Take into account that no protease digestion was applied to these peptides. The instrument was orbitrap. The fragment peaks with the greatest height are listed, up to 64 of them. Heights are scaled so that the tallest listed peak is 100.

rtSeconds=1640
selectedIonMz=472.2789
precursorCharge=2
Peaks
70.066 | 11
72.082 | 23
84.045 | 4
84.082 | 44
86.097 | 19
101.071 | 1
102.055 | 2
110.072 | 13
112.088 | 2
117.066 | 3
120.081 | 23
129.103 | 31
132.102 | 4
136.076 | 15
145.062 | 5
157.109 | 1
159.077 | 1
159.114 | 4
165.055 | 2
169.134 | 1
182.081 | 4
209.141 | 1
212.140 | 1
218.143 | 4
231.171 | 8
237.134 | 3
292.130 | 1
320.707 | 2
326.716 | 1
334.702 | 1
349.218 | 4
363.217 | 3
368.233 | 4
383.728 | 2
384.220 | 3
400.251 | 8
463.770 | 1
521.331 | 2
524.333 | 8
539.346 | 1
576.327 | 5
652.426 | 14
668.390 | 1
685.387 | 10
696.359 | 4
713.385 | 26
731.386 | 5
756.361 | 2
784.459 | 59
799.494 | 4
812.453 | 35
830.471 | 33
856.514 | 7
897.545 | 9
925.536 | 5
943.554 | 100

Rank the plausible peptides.
1) SGFKRHVI	99%

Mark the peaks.
72.082,imm(V)
84.082,imm(K-NH3)
86.097,imm(L/I)
110.072,imm(H)
112.088,imm(R-NH3)
117.066,a2
120.081,imm(F)
132.102,y1
145.062,b2
231.171,y2
292.130,b3
326.716,y5++
368.233,y3
400.251,y6++
463.770,precursor-NH3++
521.331,KRHV internal
524.333,y4
576.327,b5
652.426,y5
685.387,a6
696.359,b6-NH3
713.385,b6
784.459,a7
799.494,y6
812.453,b7
856.514,y7
943.554,precursor

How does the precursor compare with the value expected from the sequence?
The theoretical value, m/z 472.2772, yields a relative error of +3.5 ppm.